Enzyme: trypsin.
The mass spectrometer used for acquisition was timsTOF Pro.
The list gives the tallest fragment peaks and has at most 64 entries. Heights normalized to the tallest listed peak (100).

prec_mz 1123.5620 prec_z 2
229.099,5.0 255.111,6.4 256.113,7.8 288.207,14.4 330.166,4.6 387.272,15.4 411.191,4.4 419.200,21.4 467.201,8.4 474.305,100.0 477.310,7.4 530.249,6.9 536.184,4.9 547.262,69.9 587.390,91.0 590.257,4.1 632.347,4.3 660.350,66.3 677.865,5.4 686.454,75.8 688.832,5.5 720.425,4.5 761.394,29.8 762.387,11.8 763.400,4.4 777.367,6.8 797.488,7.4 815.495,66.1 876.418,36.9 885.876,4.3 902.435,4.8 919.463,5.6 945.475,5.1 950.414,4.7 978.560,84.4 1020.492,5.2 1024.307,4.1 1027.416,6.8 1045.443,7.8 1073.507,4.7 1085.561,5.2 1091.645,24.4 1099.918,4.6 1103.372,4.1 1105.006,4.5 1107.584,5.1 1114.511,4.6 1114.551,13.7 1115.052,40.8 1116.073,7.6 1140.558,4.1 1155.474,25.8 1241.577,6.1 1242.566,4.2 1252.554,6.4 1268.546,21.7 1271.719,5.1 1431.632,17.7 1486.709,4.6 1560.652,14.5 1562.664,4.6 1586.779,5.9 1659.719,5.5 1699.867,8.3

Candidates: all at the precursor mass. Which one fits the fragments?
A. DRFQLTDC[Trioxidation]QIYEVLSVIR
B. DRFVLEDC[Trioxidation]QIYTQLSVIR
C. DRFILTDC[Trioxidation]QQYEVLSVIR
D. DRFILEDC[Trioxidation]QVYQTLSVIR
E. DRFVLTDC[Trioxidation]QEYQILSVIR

A
Matched fragment ions of the b and y series: 21 for A, 7 for B, 12 for C, 6 for D and 6 for E.

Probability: 0.90
Explained peaks: y4 = 474.305, y5 = 587.390, y8 = 978.560, y6 = 686.454, b4 = 547.262, b5 = 660.350, y7 = 815.495, p-NH3++ = 1115.052, b7 = 876.418, b6 = 761.394, b9 = 1155.474, y9 = 1091.645, b10 = 1268.546, b3 = 419.200, b11 = 1431.632, y3 = 387.272, b12 = 1560.652, y2 = 288.207, p-H2O++ = 1114.551, y14 = 1699.867, y7-H2O = 797.488, b8 = 1027.416, b2-NH3 = 255.111, y13 = 1586.779, b13 = 1659.719, internal-LTD = 330.166